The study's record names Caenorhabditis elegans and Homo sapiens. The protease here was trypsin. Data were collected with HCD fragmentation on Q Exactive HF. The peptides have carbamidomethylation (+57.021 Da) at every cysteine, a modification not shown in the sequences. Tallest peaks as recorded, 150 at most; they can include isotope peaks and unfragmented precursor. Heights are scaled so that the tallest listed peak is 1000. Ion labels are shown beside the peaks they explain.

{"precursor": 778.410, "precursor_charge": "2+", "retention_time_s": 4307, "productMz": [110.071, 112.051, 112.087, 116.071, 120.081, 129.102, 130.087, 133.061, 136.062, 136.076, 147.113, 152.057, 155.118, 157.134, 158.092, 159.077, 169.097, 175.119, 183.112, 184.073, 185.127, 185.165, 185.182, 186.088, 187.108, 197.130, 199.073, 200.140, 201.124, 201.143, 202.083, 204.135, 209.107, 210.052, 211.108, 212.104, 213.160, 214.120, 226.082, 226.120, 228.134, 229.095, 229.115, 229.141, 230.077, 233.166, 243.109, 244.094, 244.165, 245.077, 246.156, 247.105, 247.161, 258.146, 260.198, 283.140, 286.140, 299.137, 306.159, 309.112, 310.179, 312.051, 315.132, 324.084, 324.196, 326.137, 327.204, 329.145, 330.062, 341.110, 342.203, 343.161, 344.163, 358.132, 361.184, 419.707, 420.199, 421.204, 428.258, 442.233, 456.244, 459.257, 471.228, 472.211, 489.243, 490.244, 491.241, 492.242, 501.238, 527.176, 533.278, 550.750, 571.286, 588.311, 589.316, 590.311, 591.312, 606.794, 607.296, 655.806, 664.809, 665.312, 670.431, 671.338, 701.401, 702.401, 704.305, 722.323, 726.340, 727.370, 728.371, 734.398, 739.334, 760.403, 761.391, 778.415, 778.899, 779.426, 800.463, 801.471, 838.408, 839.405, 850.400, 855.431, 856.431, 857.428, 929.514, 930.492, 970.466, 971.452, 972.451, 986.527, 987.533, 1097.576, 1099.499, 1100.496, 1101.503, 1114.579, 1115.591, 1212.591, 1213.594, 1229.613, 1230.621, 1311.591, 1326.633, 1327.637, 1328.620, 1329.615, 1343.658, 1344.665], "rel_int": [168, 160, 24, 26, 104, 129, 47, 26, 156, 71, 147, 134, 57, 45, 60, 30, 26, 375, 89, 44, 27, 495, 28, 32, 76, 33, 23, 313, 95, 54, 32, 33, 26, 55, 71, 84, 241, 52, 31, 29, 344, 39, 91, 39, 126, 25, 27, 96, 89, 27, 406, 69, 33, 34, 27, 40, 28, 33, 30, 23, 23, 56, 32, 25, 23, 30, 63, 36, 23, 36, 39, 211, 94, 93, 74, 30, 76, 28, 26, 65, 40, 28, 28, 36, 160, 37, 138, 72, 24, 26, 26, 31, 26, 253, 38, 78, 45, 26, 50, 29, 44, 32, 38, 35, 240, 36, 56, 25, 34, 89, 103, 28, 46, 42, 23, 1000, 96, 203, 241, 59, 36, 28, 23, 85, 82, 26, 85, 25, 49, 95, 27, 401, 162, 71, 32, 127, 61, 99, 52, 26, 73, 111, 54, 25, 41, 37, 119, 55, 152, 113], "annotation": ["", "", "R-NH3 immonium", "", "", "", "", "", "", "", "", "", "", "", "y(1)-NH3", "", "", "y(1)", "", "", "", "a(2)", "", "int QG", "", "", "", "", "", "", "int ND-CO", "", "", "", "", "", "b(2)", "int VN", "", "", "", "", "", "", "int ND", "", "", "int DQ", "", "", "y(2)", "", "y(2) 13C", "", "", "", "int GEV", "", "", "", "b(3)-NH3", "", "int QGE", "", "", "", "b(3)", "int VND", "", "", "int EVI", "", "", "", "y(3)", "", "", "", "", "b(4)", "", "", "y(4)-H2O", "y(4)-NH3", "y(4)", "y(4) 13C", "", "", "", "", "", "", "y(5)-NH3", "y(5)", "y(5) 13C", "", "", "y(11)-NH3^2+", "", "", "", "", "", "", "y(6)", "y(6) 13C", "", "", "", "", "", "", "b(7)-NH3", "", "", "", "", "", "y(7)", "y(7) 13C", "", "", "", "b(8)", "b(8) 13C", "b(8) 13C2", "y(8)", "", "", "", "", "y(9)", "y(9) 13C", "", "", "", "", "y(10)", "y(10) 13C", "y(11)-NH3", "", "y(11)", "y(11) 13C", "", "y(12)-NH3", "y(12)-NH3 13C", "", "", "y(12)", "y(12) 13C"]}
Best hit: IVNDQGEVIVQDAR
Conf.: secure, 99%
Bonds covered: 12 of 13
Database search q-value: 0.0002
Protein match: protein-disulfide reductase (nxnr-1, Q9N3H9)
Likely also present: NLDIEDQHVANMR, 2+, precursor 777.87. Ions: 228.134 b(2), 306.159 y(2), 343.161 b(3), 456.244 b(4), 491.241 y(4), 590.311 y(5), 727.370 y(6), 1099.499 y(9)